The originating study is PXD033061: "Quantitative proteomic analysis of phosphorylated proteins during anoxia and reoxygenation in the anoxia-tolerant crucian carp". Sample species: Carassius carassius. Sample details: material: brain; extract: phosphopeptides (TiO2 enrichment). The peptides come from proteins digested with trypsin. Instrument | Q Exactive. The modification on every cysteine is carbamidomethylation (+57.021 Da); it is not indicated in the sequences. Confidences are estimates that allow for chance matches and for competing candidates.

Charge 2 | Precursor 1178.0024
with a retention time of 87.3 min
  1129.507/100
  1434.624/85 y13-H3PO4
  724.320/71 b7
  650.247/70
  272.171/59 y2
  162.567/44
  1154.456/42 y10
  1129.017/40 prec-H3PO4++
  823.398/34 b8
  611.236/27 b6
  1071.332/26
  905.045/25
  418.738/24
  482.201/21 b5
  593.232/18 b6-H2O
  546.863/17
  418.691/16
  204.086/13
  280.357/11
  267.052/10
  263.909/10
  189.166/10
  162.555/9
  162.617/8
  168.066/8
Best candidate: TDHGAEIVYQSPDISMDGS[Phospho]PR
Estimated confidence: 0.80
Could also be: TDHGAEIVYQSPDIS[Phospho]MDGSPR [0.05]
The doubt is over which residue is modified.
Precursor neutral mass: 2353.990 Da